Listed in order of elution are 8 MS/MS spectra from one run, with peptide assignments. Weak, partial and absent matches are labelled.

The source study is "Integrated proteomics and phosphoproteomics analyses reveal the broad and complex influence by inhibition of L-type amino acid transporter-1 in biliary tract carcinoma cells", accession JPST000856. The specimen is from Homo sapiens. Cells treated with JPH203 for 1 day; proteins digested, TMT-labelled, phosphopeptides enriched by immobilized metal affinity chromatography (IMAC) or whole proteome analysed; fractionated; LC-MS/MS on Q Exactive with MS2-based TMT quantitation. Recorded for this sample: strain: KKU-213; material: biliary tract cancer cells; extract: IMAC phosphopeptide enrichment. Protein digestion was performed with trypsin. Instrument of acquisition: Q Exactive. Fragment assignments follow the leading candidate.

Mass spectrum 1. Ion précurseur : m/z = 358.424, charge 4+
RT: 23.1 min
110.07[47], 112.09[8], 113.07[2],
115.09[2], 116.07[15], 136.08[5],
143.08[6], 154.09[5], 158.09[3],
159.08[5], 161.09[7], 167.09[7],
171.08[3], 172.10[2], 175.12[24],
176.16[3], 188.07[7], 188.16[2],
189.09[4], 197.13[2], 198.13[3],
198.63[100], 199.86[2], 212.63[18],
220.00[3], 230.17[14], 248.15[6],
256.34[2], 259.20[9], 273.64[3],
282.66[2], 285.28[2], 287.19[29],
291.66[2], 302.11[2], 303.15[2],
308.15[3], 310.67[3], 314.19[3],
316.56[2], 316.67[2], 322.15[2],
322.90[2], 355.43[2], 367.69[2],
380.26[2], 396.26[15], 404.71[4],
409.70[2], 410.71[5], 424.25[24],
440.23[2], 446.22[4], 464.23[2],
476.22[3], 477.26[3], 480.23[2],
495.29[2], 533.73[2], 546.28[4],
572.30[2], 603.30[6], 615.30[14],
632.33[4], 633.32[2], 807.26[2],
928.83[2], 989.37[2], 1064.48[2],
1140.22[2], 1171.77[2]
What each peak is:
Imm-H	110.07
Imm-R-17	112.09
Imm-Y	136.08
y_1-17	158.09
y_1	175.12
b_2(2+)	212.63
tag ion	230.17
b_3(2+)	248.15
a_1	259.20
b_4-98(2+)	282.66
b_1	287.19
y_2-17	314.19
a_2	396.26
b_2	424.25
y_3-17	477.26
b_3	495.29
Candidates, best first: {"[+229.1629]-GHAS[+79.9663]TSSYRR": 0.35, "[+229.1629]-GHASTSS[+79.9663]YRR": 0.20, "[+229.1629]-GHAST[+79.9663]SSYRR": 0.20, "[+229.1629]-GHASTS[+79.9663]SYRR": 0.15}
The peaks do not settle the modification site.
Source protein: Collagen alpha-1(XVII) chain (COL17A1, Q9UMD9)

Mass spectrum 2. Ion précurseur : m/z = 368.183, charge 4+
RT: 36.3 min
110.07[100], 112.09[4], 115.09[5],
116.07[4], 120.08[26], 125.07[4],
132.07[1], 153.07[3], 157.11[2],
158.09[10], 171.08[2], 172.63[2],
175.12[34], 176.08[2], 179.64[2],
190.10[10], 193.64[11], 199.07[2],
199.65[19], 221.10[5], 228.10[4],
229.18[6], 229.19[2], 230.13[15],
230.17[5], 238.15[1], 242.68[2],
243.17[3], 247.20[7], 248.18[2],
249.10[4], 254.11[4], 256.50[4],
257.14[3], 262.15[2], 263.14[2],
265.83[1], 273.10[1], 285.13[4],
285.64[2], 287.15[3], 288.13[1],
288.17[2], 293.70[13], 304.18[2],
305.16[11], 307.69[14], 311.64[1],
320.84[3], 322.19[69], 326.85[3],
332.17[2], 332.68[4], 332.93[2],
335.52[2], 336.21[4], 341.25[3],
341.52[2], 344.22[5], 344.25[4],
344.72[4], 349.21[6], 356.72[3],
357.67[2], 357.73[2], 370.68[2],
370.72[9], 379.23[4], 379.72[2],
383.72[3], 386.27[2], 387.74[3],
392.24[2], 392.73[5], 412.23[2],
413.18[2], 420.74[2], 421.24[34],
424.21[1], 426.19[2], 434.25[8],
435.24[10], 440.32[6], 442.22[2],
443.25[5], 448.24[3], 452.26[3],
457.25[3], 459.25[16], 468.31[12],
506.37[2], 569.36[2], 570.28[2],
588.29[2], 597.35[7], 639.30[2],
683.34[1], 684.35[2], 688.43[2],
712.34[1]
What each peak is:
Imm-H	110.07
Imm-R-17	112.09
Imm-F	120.08
y_1-18	157.11
y_1-17	158.09
y_1	175.12
b_1(2+)	193.64
y_3(2+)	230.13
tag ion	230.17
b_2(2+)	243.17
internal HF-28	257.14
internal HF	285.13
y_4-18(2+)	285.64
y_2-18	304.18
y_2-17	305.16
b_3(2+)	307.69
y_2	322.19
b_4-98(2+)	349.21
b_1	386.27
b_5-98(2+)	392.73
y_3-17	442.22
b_6-98(2+)	457.25
y_3	459.25
b_2-17	468.31
y_4-18	570.28
y_4	588.29
b_3-17	597.35
b_8-18(2+)	639.30
Candidates, best first: {"[+229.1629]-RVET[+79.9663]SEHFR": 0.90, "[+229.1629]-RVETS[+79.9663]EHFR": 0.10}
The peaks do not settle the modification site.
Cleavages seen: 7 of 8
Source protein: Lamina-associated polypeptide 2, isoforms beta/gamma (TMPO, P42167)
Order not fixed by the main ion series: T4-S5

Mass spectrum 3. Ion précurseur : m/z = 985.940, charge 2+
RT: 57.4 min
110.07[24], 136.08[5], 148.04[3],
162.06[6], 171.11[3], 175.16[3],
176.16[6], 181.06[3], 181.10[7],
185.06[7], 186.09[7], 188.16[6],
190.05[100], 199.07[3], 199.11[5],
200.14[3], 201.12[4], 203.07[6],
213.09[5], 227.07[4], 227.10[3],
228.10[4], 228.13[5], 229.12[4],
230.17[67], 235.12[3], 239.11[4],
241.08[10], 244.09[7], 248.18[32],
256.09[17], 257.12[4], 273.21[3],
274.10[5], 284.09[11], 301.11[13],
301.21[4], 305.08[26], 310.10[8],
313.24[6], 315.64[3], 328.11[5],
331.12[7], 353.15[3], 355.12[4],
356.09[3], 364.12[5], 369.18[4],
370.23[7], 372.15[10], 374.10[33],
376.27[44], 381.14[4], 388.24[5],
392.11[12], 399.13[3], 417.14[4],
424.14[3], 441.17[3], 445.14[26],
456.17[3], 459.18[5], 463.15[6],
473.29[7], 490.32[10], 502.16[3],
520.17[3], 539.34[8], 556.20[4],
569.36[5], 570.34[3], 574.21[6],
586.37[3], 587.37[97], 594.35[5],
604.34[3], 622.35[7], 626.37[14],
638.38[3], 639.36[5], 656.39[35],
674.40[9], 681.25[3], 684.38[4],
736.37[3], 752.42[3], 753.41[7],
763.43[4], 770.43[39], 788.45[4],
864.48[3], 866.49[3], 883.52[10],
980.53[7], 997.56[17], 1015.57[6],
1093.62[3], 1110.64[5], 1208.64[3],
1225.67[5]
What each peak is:
a_1	162.06
internal DS-18	185.06
internal GQ	186.09
b_1	190.05
internal IN-28	200.14
internal DI-28	201.12
internal DS	203.07
internal IN	228.13
internal DI	229.12
tag ion	230.17
b_2-64	241.08
internal QD	244.09
internal DSA-18	256.09
internal AGQ	257.12
internal DSA	274.10
internal GQD	301.11
b_2	305.08
b_3-64	328.11
internal DSAG	331.12
a_3	364.12
internal AGQD	372.15
b_3-18	374.10
y_1	376.27
b_3	392.11
b_4-18	445.14
b_5-64	456.17
b_4	463.15
y_2-17	473.29
y_2	490.32
b_5-18	502.16
b_5	520.17
y_3-18	569.36
y_3-17	570.34
y_3	587.37
y_4-98	656.39
y_5-98	770.43
y_6-98	883.52
y_7-98	997.56
y_8-98	1110.64
y_9-98	1225.67
Candidates, best first: {"[+42.0106]-M[+15.9949]DSAGQDINLNS[+79.9663]PNK[+229.1629]": 0.99}
Cleavages seen: 8 of 14
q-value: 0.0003
Source protein: Tumor protein D54 (TPD52L2, O43399)
Order not fixed by the main ion series: Q6-S12

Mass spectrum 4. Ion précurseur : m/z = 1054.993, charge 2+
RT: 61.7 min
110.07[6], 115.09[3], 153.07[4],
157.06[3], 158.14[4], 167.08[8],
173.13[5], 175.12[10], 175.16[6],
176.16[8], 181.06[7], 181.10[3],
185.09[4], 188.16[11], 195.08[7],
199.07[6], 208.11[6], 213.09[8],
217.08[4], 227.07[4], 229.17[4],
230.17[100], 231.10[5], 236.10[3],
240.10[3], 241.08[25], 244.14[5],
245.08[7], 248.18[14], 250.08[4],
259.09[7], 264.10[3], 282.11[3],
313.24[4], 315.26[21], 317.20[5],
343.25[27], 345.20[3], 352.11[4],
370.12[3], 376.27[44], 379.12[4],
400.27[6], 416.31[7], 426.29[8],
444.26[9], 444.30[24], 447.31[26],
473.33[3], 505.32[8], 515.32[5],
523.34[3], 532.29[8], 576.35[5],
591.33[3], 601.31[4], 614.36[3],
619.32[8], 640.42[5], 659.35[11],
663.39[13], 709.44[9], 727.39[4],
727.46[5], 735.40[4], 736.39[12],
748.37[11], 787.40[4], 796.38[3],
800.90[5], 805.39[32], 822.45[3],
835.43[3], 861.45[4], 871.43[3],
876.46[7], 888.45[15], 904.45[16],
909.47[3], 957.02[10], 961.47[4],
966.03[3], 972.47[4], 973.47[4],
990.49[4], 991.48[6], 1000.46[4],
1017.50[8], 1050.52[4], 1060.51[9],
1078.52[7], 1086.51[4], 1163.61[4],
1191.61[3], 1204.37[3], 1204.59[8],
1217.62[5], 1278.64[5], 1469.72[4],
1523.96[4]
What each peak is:
tag ion	230.17
a_1	315.26
b_1	343.25
y_1	376.27
a_2	416.31
b_2-18	426.29
b_2	444.30
y_2	505.32
b_3-18	523.34
b_4	640.42
b_5-98	709.44
y_4	735.40
y_5	822.45
y_6	909.47
y_9-98	1204.59
Candidates, best first: {"[+229.1629]-LTPVS[+79.9663]PES[+79.9663]SSTEEK[+229.1629]": 0.85, "[+229.1629]-LTPVS[+79.9663]PESS[+79.9663]STEEK[+229.1629]": 0.10}
The peaks do not settle the modification site.
Cleavages seen: 8 of 13
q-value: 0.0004
Source protein: Sequestosome-1 (SQSTM1, Q13501)
Order not fixed by the main ion series: P3-V4, S5-S8, T11-E12

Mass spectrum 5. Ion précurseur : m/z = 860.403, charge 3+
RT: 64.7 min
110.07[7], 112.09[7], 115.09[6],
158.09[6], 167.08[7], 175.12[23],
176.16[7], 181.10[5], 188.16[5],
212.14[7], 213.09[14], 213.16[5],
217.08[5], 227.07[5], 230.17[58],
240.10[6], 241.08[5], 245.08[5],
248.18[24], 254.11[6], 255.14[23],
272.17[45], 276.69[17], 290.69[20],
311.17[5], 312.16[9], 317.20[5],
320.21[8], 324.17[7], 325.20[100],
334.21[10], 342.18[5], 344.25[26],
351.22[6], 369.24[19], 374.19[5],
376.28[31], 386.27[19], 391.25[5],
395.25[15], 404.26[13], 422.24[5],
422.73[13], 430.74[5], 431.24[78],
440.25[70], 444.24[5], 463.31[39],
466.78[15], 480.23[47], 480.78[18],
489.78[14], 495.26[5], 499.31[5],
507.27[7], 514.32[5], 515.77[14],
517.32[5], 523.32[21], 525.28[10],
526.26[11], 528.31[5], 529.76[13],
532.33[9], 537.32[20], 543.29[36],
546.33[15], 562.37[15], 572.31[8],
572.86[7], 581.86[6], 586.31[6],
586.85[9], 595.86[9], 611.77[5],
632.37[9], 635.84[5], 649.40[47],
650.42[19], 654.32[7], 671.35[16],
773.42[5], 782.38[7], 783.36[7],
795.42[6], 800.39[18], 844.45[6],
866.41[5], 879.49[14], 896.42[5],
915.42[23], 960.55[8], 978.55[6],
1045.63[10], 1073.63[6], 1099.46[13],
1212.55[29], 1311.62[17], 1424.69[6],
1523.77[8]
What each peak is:
Imm-R-17	112.09
y_1-17	158.09
y_1	175.12
internal PD	213.09
internal VI	213.16
tag ion	230.17
y_2-17	255.14
y_2	272.17
b_3(2+)	290.69
internal PDV	312.16
b_4-98(2+)	325.20
y_3-17	342.18
b_4(2+)	374.19
b_1	386.27
b_6-98(2+)	431.24
b_6(2+)	480.23
b_7-98(2+)	480.78
y_5-18	525.28
y_5-17	526.26
b_7(2+)	529.76
b_8-98(2+)	537.32
y_5	543.29
b_8(2+)	586.31
b_9-98(2+)	586.85
b_9(2+)	635.84
b_4-98	649.40
y_6-17	654.32
y_6	671.35
y_7-18	782.38
y_7-17	783.36
y_7	800.39
y_8-18	896.42
b_7-98	960.55
b_8-98	1073.63
Candidates, best first: {"[+229.1629]-RPPS[+79.9663]PDVIVLS[+79.9663]DNEQPSSPR": 0.90}
Cleavages seen: 12 of 19
Source protein: Transcriptional repressor p66-alpha (GATAD2A, Q86YP4)
Order not fixed by the main ion series: P5-D6, L10-N13, P16-S18

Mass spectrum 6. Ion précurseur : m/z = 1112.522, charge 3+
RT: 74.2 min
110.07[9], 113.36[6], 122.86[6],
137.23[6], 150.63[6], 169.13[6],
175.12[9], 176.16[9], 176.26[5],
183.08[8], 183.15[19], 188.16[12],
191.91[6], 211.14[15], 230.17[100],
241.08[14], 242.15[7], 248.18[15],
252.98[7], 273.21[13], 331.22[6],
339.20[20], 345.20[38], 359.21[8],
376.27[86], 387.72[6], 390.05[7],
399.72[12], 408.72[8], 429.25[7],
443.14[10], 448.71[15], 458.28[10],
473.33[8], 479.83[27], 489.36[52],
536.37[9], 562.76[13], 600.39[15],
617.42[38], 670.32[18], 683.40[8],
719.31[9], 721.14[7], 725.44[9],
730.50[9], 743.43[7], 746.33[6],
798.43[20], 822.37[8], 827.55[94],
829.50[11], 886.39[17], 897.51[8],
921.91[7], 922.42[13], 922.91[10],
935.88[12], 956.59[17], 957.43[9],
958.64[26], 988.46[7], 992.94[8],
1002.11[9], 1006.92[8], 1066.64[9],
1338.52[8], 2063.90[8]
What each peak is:
internal PL-28	183.15
internal PL	211.14
tag ion	230.17
internal LQ	242.15
internal PLQ	339.20
b_1	345.20
y_1	376.27
b_5-98(2+)	399.72
b_5(2+)	448.71
b_2	458.28
y_2	489.36
b_7(2+)	562.76
y_3-17	600.39
y_3	617.42
b_4-98	683.40
b_10-98(2+)	719.31
y_4	730.50
b_5-98	798.43
y_5	827.55
y_6	956.59
y_7-18	1066.64
Candidates, best first: {"[+229.1629]-DIRS[+79.9663]DVEES[+79.9663]DSSEEAAAAQEPLQLK[+229.1629]": 0.75, "[+229.1629]-DIRS[+79.9663]DVEESDS[+79.9663]SEEAAAAQEPLQLK[+229.1629]": 0.05, "[+229.1629]-DIRS[+79.9663]DVEESDSS[+79.9663]EEAAAAQEPLQLK[+229.1629]": 0.05}
The peaks do not settle the modification site.
Source protein: Ceramide synthase 4 (CERS4, Q9HA82)

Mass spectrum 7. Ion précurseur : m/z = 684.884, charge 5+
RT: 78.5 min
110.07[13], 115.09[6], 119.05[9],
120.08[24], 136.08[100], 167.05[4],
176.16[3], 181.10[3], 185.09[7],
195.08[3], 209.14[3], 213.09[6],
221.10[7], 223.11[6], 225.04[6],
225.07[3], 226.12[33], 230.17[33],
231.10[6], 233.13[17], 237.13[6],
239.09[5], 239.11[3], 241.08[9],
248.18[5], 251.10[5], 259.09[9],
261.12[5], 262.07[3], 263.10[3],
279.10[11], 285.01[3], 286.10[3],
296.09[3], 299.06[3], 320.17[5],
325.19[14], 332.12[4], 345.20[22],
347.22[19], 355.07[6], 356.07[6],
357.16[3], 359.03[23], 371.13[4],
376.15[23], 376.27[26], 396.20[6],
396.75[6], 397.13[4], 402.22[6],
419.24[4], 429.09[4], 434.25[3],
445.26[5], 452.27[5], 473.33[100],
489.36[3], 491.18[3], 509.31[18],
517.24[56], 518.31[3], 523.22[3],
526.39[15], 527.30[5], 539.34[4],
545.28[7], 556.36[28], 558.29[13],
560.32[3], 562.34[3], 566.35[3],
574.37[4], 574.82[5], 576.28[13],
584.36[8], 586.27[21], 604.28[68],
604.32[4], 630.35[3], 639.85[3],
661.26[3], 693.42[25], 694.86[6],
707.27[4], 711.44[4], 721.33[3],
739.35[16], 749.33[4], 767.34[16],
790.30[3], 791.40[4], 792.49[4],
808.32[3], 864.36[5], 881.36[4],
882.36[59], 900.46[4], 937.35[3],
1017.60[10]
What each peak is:
Imm-H	110.07
Imm-F	120.08
Imm-Y	136.08
internal DP-28	185.09
internal VH-28	209.14
internal DP	213.09
internal SY-28	223.11
internal PQ	226.12
tag ion	230.17
internal TE	231.10
internal VH	237.13
internal EE-18	241.08
internal SY	251.10
internal EE	259.09
internal DF	263.10
internal YD	279.10
internal PQV	325.19
b_1	345.20
y_4-98(2+)	347.22
internal MPQ	357.16
internal YDP	376.15
y_1	376.27
y_4(2+)	396.20
y_5-98(2+)	396.75
b_2	402.22
y_2	473.33
y_7-98(2+)	509.31
b_3	517.24
y_3-98	556.36
y_7(2+)	558.29
y_8-98(2+)	574.82
a_4	576.28
b_4-18	586.27
b_4	604.28
y_4-98	693.42
a_5	739.35
b_5-18	749.33
b_5	767.34
y_4	791.40
y_5-98	792.49
b_6-18	864.36
b_6	882.36
y_7-98	1017.60
Candidates, best first: {"[+229.1629]-DGDSYDPY[+79.9663]DFSDTEEEMPQVHT[+79.9663]PK[+229.1629]": 0.45, "[+229.1629]-DGDSYDPYDFS[+79.9663]DTEEEMPQVHT[+79.9663]PK[+229.1629]": 0.30, "[+229.1629]-DGDSYDPYDFSDT[+79.9663]EEEMPQVHT[+79.9663]PK[+229.1629]": 0.20}
The peaks do not settle the modification site.
Source protein: DNA replication licensing factor MCM3 (MCM3, P25205)

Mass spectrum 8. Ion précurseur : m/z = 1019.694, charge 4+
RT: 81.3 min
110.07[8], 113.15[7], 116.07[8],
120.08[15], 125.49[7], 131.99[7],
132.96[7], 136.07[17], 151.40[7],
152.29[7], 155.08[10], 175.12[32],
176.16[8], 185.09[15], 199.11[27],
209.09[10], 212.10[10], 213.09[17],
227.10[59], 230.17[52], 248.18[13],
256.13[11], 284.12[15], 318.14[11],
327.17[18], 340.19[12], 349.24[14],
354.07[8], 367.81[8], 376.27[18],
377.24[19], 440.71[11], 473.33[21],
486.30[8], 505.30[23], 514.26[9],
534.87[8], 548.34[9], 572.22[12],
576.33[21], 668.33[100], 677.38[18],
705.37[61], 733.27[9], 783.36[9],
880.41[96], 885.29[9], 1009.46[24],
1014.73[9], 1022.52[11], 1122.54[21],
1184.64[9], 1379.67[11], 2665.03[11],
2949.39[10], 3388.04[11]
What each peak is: none
Candidates, best first: no peptide assigned